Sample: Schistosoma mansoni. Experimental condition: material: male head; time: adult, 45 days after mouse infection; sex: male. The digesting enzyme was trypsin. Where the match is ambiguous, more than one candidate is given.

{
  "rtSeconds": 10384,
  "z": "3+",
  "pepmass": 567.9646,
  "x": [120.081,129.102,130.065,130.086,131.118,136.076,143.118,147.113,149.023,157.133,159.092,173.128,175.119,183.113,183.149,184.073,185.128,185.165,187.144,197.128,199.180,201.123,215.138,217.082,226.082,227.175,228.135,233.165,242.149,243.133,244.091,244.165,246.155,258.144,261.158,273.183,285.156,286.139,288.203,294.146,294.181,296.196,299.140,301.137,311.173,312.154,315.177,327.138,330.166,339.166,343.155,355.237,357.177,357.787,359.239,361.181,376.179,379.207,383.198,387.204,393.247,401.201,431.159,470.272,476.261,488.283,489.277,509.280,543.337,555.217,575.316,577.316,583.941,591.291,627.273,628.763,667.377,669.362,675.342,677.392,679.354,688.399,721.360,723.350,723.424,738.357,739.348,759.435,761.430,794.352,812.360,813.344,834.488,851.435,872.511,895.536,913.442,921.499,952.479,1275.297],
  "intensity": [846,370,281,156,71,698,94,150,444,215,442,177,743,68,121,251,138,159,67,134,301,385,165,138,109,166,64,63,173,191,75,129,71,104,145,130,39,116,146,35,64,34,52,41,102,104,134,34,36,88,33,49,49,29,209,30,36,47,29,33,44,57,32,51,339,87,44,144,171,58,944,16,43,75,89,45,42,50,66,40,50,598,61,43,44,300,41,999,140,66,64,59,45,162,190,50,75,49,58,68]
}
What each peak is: 175.119 = y1 +R | 246.155 = y2 +A | 359.239 = y3 +I | 488.283 = y4 +E | 575.316 = y5 +S | 688.399 = y6 +L | 759.435 = y7 +A | 872.511 = y8 +I | 244.091 = b2 +EN | 357.177 = b3 +L | 470.272 = y4-H2O | 226.082 = b2-H2O | 339.166 = b3-H2O | 812.360 = b7-H2O | 813.344 = b7-NH3 | 312.154 = internal LSE-H2O | 330.166 = internal LSE | 401.201 = internal LEGT | 159.092 = W immonium
Call: ENLEGTWIALSEIAR
Estimated confidence: secure, 99%
Modified residues: none
Chemical formula: C75H120N20O25
Theoretical neutral mass: 1700.8733 Da
Precursor error: -0.8 ppm
Intensity explained: 33%
Cleavages seen: 10 of 14
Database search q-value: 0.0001
Precursor neutral mass: 1700.872 Da
Residues the ladder does not order: E1-N2, E4-W7